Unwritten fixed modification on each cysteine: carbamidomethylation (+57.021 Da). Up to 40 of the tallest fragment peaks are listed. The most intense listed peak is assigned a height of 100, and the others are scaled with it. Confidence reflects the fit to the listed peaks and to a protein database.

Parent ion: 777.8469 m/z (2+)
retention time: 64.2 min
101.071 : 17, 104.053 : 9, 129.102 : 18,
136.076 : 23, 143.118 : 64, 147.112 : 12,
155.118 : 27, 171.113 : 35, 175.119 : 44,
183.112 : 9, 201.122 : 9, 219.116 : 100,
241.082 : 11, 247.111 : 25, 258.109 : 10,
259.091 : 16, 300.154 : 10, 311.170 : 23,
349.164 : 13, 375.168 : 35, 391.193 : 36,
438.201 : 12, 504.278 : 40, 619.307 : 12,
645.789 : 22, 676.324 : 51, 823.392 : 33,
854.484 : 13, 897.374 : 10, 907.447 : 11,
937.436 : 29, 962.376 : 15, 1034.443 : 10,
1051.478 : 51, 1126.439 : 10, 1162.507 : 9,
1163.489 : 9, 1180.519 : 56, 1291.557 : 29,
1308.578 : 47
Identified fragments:
- immonium Q, 101.071
- immonium M, 104.053
- y1, 175.119
- b2-CH4SO, 183.112
- int(IS), 201.122
- a2, 219.116
- b2, 247.111
- int(QE), 258.109
- b3-CH4SO, 311.170
- b3, 375.168
- y3, 391.193
- y4, 504.278
- y5, 619.307
- y11-H2O++, 645.789
- y6, 676.324
- y7, 823.392
- y8, 937.436
- y9-NH3, 1034.443
- y9, 1051.478
- y10-H2O, 1162.507
- y10-NH3, 1163.489
- y10, 1180.519
- y11-NH3, 1291.557
- y11, 1308.578
Leading candidate: M(+15.99)VQENNFGDISER [99%]
PTMs: oxidation on M1 | Monoisotopic mass: 1553.6780 Da | Precursor error: +0.8 ppm | Explained intensity: 70% | Backbone bonds with an ion: 10 of 12 | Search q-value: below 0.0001 | From protein: Polypeptide N-acetylgalactosaminyltransferase 6 (Galnt6, Q8C7U7) | Taxon: Mus musculus | Order not shown by the fragments: M1-V2, S11-E12

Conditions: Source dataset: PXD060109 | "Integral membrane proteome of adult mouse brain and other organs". This one is from Mus musculus. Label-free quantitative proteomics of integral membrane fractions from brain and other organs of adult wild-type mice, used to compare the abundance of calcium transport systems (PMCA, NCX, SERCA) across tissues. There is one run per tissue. Sample details: genotype: wild type; material: intestine; extract: integral membrane fraction (carbonate-extracted); time: adult. Proteolytic enzyme: trypsin.